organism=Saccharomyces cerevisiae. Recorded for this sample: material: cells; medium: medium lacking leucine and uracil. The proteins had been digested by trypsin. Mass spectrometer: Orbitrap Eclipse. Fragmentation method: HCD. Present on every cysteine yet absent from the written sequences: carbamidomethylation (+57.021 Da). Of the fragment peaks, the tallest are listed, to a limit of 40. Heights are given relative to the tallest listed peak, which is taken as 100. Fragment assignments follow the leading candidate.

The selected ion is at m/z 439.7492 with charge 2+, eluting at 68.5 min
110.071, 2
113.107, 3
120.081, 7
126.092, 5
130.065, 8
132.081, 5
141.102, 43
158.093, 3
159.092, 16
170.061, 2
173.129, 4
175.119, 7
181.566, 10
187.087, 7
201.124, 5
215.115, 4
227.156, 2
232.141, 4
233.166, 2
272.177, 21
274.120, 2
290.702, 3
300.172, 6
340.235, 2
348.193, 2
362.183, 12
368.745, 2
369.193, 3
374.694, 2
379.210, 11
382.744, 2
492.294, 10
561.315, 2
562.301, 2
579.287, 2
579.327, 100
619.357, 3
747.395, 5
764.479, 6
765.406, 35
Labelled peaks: 175.119 -> y1, 232.141 -> y2, 379.210 -> y3, 492.294 -> y4, 579.327 -> y5, 765.406 -> y6, 300.172 -> b2, 158.093 -> y1-NH3, 215.115 -> y2-NH3, 362.183 -> y3-NH3, 561.315 -> y5-H2O, 562.301 -> y5-NH3, 747.395 -> y6-H2O, 374.694 -> y6-NH3 2+, 369.193 -> b3-H2O, 272.177 -> a2, 173.129 -> int SI-CO, 201.124 -> int SI, 274.120 -> int WS, 348.193 -> int SIF, 120.081 -> imm F, 159.092 -> imm W
Top candidate: IWSIFGR (99%)
PTMs: none
Theoretical neutral mass: 877.4810 Da
Mass error: +3.2 ppm
Intensity explained: 71%
Backbone bonds with an ion: 6 of 6
From protein: Periodic tryptophan protein 2 (PWP2, P25635)
Position in protein: 499-505
Species: Saccharomyces cerevisiae
Precursor neutral mass: 877.484 Da
Order taken from the database: none